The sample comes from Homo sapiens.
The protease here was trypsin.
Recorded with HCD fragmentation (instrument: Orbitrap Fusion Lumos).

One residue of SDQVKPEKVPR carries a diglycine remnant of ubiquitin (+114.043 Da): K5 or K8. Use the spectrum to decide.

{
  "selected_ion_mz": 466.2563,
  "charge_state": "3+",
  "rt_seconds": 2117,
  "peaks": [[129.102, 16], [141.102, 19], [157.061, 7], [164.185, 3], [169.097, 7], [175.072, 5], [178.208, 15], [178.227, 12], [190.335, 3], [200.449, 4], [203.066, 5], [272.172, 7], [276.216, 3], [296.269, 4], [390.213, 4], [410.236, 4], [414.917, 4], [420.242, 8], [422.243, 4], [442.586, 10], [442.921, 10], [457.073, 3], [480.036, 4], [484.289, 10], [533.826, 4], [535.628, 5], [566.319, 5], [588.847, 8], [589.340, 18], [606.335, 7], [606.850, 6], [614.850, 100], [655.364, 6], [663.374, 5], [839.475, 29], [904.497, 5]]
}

Position of the modification: K8. Written out: SDQVKPEK(+114.04)VPR. The site that agrees with y6²⁺ at 420.242 and y6 at 839.475 is K8 and not K5.

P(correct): 99%
Peaks accounted for: 175.072 a2; 203.066 b2; 272.172 y2; 420.242 y6²⁺; 484.289 y7²⁺; 533.826 y8²⁺; 588.847 y9-H2O²⁺; 589.340 y9-NH3²⁺; 655.364 y10²⁺; 839.475 y6